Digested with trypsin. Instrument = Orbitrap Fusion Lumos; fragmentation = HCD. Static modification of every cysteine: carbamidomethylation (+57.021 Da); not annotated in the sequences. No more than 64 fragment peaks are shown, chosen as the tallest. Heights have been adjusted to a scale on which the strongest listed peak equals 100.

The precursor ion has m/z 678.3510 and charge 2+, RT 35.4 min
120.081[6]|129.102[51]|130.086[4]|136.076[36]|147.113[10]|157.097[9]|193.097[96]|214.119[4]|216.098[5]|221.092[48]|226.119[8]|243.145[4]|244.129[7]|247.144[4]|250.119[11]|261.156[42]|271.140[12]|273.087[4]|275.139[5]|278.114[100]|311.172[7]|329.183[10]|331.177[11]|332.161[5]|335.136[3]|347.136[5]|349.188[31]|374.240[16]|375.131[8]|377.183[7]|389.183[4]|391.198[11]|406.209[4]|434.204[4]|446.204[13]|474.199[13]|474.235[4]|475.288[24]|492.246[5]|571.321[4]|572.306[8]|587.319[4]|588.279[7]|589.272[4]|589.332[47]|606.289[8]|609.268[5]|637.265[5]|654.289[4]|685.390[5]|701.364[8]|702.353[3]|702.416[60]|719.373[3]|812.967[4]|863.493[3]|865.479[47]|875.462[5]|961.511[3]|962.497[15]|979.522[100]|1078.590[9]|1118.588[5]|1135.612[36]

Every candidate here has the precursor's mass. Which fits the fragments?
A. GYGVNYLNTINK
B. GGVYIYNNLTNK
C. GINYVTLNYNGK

Choice A (GYGVNYLNTINK).

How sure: 0.99
Assigned peaks:
278.114,b3
979.522,y8
193.097,a2
702.416,y6
129.102,y1-H2O
221.092,b2
865.479,y7
589.332,y5
261.156,y2
1135.612,y10
136.076,Y immonium
349.188,a4
475.288,y4
374.240,y3
962.497,y8-NH3
474.199,b5-NH3
271.140,internal-GVN
391.198,internal-NYL
250.119,a3
329.183,internal-LNT
147.113,y1
157.097,internal-GV
1078.590,y9
572.306,y5-NH3
311.172,internal-LNT-H2O
377.183,b4
244.129,y2-NH3
492.246,internal-YLNT
216.098,internal-NT
1118.588,y10-NH3
685.390,y6-NH3
637.265,b6-NH3
243.145,y2-H2O
434.204,internal-YGVN
214.119,internal-VN
130.086,y1-NH3
654.289,b6
571.321,y5-H2O
961.511,y8-H2O